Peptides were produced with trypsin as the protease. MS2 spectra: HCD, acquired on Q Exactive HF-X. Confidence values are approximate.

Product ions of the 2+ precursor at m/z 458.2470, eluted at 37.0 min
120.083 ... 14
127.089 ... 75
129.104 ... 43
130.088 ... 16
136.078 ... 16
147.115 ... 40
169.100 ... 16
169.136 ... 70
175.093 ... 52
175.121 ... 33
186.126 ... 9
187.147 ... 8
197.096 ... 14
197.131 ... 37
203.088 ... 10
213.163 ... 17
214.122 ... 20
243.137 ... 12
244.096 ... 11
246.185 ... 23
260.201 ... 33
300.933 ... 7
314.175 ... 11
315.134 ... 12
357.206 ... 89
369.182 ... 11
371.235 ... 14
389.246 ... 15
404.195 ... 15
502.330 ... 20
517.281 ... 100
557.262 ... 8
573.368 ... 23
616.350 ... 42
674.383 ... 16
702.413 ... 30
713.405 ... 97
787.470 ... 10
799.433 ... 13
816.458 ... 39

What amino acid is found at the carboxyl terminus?
Arginine, i.e. R.

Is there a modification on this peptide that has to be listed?
The answer is no.

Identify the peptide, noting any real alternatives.
AMPVLNDR 99%

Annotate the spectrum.
175.121 = y1; 404.195 = y3; 517.281 = y4; 616.350 = y5; 713.405 = y6; 357.206 = y6++; 203.088 = b2; 175.093 = a2
Another precursor seems to contribute: VNEALEIK (2+, m/z 458.27): 147.115 = y1; 214.122 = b2; 260.201 = y2; 389.246 = y3; 502.330 = y4; 573.368 = y5; 702.413 = y6; 816.458 = y7